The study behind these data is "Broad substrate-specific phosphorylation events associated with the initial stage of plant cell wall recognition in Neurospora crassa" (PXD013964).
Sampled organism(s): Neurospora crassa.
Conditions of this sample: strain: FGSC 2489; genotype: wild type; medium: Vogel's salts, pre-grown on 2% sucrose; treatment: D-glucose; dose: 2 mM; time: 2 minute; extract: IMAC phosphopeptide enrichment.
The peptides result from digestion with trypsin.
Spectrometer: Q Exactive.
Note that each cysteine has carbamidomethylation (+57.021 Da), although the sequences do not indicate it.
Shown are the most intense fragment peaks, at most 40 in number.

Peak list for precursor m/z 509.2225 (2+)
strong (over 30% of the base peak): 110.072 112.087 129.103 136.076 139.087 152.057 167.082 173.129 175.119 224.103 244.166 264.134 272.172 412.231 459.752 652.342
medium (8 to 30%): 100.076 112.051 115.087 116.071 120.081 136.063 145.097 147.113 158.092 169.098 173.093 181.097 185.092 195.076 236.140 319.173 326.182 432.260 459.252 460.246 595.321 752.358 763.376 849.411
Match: S[+79.9663]PTGYLGSR
Probability correct: 0.70
Other contenders: SPT[+79.9663]GYLGSR (0.25)
These differ only in where the modification sits.
Source protein: Ankyrin (NCU05664, Q7SAX0)
Observed mass: 1016.430 Da
Peak annotations for the first candidate: 112.09: R-NH3 immonium | 136.08: Y immonium | 158.09: y1-NH3+ | 167.08: b2-H3PO4+ | 175.12: y1+ | 319.17: y3+ | 432.26: y4+ | 595.32: y5+ | 652.34: y6+